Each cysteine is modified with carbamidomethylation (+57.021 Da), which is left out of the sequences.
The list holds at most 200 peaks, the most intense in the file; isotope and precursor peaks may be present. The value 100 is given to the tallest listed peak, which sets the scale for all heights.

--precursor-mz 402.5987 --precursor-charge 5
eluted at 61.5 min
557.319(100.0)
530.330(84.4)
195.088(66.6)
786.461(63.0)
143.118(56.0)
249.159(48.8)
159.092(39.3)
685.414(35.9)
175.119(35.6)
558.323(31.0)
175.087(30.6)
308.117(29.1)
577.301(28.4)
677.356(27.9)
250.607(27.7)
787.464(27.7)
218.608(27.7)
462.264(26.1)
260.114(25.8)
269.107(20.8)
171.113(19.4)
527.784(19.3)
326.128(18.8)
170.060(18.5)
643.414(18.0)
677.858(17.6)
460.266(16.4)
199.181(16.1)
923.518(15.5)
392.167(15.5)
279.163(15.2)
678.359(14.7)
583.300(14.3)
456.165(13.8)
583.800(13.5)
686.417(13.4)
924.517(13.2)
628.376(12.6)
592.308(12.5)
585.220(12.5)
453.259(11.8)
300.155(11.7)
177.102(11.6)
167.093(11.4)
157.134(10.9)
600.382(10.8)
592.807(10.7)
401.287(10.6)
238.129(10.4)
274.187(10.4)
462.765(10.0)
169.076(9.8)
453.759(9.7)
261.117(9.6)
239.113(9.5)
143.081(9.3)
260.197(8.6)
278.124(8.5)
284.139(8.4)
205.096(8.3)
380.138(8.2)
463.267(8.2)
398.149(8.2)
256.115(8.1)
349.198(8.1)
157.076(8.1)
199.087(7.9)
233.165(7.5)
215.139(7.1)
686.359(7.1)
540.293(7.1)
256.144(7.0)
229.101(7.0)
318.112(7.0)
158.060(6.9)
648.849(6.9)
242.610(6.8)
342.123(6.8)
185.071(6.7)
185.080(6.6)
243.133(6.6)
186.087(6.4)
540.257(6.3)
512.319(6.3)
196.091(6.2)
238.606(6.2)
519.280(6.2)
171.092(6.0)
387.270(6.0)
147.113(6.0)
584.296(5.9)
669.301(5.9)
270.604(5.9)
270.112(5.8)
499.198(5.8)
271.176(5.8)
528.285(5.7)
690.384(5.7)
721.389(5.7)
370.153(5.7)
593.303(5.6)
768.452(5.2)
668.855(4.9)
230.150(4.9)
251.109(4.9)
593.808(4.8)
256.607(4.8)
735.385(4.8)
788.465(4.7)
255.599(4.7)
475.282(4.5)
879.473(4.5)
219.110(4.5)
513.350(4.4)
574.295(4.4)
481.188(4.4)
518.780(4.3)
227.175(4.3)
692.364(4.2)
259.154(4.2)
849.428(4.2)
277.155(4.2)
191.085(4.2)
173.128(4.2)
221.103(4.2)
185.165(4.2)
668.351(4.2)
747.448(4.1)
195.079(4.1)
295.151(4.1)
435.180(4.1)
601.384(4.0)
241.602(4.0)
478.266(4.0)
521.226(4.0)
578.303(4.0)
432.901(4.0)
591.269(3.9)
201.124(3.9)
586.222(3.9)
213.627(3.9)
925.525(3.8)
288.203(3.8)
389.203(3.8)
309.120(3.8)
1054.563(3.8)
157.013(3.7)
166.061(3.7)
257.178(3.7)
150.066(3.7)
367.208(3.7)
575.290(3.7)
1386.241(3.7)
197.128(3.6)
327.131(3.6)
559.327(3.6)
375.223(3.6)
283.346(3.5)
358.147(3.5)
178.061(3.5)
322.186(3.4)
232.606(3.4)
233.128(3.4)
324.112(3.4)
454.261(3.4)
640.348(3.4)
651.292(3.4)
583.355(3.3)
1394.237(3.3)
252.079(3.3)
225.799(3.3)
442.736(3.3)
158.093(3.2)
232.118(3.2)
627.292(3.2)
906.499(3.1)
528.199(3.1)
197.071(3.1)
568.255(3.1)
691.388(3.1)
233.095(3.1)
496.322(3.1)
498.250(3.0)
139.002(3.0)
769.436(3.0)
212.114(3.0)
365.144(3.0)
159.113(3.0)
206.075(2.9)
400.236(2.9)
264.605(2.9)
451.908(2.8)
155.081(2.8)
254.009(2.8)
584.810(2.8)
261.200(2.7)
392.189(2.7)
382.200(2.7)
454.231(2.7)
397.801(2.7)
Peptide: HGM(ox)WGAGLEMHTKPWVR (90%); or HGMW(ox)GAGLEMHTKPWVR (10%)
The peaks do not settle the modification site.
Modified residues: oxidation on M3 | Chemical formula: C90H133N27O22S2 | Theoretical neutral mass: 2007.9560 Da | Error: +0.6 ppm | Share of listed intensity explained: 45% | Precursor neutral mass: 2007.957 Da
Assignments (best match):
175.12,y1
274.19,y2
460.27,y3
557.32,y4
279.16,y4^2+
685.41,y5
786.46,y6
923.52,y7
462.26,y7^2+
1054.56,y8
527.78,y8^2+
592.31,y9^2+
648.85,y10^2+
432.90,y10^3+
677.36,y11^2+
451.91,y11^3+
195.09,b2
342.12,b3
528.20,b4
264.61,b4^2+
585.22,b5
158.09,y1-17
540.29,y4-17
768.45,y6-18
769.44,y6-17
906.50,y7-17
453.26,y7-18^2+
518.78,y8-18^2+
583.30,y9-18^2+
668.35,y11-18^2+
278.12,b3-64
324.11,b3-18
255.60,b4-18^2+
521.23,b5-64
167.09,a2
186.09,internal GAG
300.16,internal GLE
349.20,internal HTK-18
367.21,internal HTK
370.15,internal MHT
380.14,internal EMH-18
398.15,internal EMH
498.25,internal MHTK
499.20,internal EMHT
159.09,W immonium
196.09,b2 isotope
453.76,y7-18^2+ isotope
454.26,y7-18^2+ 2nd isotope
462.77,y7^2+ isotope
463.27,y7^2+ 2nd isotope
528.29,y8^2+ isotope
558.32,y4 isotope
559.33,y4 2nd isotope
583.80,y9-18^2+ isotope
584.30,y9-18^2+ 2nd isotope
586.22,b5 isotope
592.81,y9^2+ isotope
593.30,y9^2+ 2nd isotope
593.81,y9^2+ 3rd isotope
668.86,y11-18^2+ isotope
677.86,y11^2+ isotope
678.36,y11^2+ 2nd isotope
686.42,y5 isotope
787.46,y6 isotope
788.47,y6 2nd isotope
924.52,y7 isotope
925.53,y7 2nd isotope

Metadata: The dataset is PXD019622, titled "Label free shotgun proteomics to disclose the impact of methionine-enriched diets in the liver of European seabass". The specimen is from Dicentrarchus labrax. Sample details: material: liver; time: 85 days of feeding. The enzyme used for digestion was trypsin. Mass spectrometer used: Q Exactive.